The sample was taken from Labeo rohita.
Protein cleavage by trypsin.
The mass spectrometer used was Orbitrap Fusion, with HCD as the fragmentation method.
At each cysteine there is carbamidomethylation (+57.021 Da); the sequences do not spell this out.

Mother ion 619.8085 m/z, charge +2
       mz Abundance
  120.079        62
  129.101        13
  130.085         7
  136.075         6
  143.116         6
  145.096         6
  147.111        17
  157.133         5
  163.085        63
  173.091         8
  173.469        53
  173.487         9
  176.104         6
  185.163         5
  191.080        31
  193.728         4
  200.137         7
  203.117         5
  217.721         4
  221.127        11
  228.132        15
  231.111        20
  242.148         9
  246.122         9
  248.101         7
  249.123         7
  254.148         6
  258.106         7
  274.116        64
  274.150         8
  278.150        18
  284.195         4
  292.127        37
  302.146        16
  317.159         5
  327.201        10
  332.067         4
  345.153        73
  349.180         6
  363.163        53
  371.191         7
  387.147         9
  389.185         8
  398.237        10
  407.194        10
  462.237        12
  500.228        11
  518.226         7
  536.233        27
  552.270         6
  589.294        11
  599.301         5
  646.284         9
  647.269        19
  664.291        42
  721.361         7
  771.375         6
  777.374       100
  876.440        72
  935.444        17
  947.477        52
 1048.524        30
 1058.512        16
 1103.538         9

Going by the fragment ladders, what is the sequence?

Converting the precursor at m/z 619.8085 (2+) to neutral mass gives 1237.602 Da.

y ladder (C-terminus first), start = water + proton (19.018):
y1 147.111: +128.093 = K
y2 278.150: +131.039 = M
y3 407.194: +129.044 = E
y4 536.233: +129.039 = E
y5 664.291: +128.058 = Q
y6 777.374: +113.083 = L/I
y7 876.440: +99.066 = V
y8 947.477: +71.037 = A
y9 1048.524: +101.047 = T
Between the last y ion and the whole peptide (MH+): 190.09 = F with the terminal +43.01

With a proton (1.007) as the starting point, the b ladder from the N-terminus reads:
b1 191.080: +190.073 = F with the terminal +43.01
b2 292.127: +101.047 = T
b3 363.163: +71.036 = A

Match: [Carbamyl]-FTAVIQEEMK, calculated mass 1237.601 Da. Note that the steps do not separate L from I.

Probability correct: 90%
Ions assigned: immonium F at 120.079 | y1-H2O at 129.101 | y1-NH3 at 130.085 | internal-TA-CO at 145.096 | y1 at 147.111 | a1 at 163.085 | internal-TA at 173.091 | b1 at 191.080 | internal-IQ at 242.148 | internal-QE at 258.106 | b2-H2O at 274.116 | y2 at 278.150 | internal-AVI at 284.195 | b2 at 292.127 | b3-H2O at 345.153 | b3 at 363.163 | internal-IQE at 371.191 | internal-QEE at 387.147 | y3-H2O at 389.185 | y3 at 407.194 | internal-IQEE at 500.228 | y4-H2O at 518.226 | y4 at 536.233 | y5-H2O at 646.284 | y5-NH3 at 647.269 | y5 at 664.291 | y6 at 777.374 | y7 at 876.440 | y8 at 947.477 | y9 at 1048.524